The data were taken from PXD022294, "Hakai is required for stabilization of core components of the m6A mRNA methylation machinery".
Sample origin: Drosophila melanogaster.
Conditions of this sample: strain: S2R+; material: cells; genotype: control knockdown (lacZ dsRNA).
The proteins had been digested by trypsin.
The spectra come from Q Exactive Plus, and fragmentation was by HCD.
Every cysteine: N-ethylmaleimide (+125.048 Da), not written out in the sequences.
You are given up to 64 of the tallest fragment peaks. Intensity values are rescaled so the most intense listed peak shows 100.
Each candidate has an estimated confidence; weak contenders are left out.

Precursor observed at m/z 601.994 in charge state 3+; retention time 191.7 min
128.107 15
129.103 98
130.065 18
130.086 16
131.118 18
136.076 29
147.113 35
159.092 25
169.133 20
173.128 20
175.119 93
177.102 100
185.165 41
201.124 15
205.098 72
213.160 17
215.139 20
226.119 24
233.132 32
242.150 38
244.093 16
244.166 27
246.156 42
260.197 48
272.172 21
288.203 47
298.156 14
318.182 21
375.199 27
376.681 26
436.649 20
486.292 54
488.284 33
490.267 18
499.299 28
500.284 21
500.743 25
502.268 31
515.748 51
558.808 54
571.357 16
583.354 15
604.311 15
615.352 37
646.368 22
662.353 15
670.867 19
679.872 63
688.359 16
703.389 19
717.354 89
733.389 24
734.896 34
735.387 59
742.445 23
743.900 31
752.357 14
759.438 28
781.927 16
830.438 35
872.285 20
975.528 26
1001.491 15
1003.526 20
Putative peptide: GFLQELLNM(ox)GAKPELK 99%
Chemical formula: C81H134N20O24S; Calculated mass: 1802.9601 Da; Bonds covered: 10 of 15; Protein: TATA box-binding protein-associated factor RNA polymerase I subunit B (TAF1B, Q9VH20); Protein positions: 92-107; Organism: Drosophila melanogaster; Neutral mass: 1802.960 Da
Interpreted peaks:
129.10: y1-H2O
130.09: y1-NH3
147.11: y1
177.10: a2
205.10: b2
260.20: y2
318.18: b3
486.29: y4
502.27: y9++
558.81: y10++
583.35: y11-CH4SO++
615.35: y11++
670.87: y12-H2O++
679.87: y12++
734.90: y13-H2O++
735.39: y13-NH3++
742.45: y7
743.90: y13++
1003.53: y9